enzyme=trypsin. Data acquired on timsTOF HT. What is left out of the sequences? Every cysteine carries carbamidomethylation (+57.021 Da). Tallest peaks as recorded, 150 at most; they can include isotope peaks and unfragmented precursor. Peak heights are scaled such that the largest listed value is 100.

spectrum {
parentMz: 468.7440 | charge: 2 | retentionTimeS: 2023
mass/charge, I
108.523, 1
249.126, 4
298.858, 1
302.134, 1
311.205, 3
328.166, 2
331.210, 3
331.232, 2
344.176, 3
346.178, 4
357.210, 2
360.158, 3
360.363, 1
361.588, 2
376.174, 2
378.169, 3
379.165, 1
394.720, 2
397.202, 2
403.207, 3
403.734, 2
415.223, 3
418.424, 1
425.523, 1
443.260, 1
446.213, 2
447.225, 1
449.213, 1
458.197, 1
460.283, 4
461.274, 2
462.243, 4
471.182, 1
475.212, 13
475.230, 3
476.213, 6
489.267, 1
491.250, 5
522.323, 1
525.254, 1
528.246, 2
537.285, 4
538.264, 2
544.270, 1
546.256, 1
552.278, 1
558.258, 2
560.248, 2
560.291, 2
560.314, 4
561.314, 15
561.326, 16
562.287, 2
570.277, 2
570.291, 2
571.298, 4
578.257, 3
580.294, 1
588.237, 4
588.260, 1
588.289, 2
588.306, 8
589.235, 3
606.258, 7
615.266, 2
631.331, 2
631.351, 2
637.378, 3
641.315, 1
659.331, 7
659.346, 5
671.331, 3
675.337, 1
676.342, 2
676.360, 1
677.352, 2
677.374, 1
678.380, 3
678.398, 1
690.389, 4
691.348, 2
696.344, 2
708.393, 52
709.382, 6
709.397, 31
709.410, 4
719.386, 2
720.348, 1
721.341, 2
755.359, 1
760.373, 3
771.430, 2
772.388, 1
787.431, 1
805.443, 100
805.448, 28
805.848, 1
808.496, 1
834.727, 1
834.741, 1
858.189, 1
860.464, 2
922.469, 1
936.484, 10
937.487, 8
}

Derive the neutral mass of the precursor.
935.473 Da, found by subtracting 1.00728 from the m/z and multiplying the difference by 2.

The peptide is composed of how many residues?
Its length is 8 residues.

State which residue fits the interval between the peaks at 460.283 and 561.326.
The gap is 101.043, which matches threonine (T), residue mass 101.048.

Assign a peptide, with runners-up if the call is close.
{"MPFTEIAK": 0.95}

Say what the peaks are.
805.443 (y7), 708.393 (y6), 709.397 (y6 13C), 561.326 (y5), 936.484 (precursor), 588.306 (internal PFTEI), 937.487 (precursor 13C), 606.258 (b5), 491.250 (internal FTEI), 460.283 (y4), 346.178 (internal PFT), 690.389 (y6-H2O), 588.237 (b5-H2O), 360.158 (internal FTE-H2O), 378.169 (internal FTE), 394.720 (y7-NH3^2), 328.166 (internal PFT-H2O), 331.232 (y3), 376.174 (b3), 787.431 (y7-H2O)

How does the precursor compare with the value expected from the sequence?
The m/z should be 468.7466 in theory, so the error is -5.5 ppm.

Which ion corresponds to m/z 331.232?
Ion y3 is the peak at m/z 331.232: the last 3 residues (IAK), charge 1+.